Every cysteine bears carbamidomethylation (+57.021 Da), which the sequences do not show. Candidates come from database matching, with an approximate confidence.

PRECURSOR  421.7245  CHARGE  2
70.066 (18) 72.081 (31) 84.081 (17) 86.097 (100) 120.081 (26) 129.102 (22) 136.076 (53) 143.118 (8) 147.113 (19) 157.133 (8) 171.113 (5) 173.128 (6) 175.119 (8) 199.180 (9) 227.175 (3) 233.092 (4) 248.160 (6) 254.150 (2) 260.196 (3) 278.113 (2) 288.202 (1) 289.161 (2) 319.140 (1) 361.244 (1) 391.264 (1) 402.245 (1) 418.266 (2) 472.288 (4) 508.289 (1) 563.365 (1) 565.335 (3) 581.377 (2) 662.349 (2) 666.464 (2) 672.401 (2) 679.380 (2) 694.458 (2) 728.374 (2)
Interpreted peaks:
immonium K-NH3: 84.081
immonium L/I: 86.097
immonium F: 120.081
y1-H2O: 129.102
immonium Y: 136.076
int(GL-CO): 143.118
y1: 147.113
int(GL): 171.113
y2: 248.160
b2: 278.113
int(NFG): 319.140
y3: 361.244
y4: 418.266
y5: 565.335
y6-NH3: 662.349
y6: 679.380
Call: YNFGLTK, 0.99
Modified residues: none
Chemical formula: C40H59N9O11
Calculated monoisotopic mass: 841.4334 Da
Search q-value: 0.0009
Residues the ladder does not order: none

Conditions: Proteolysis: trypsin. For these measurements the instrument was Q Exactive HF.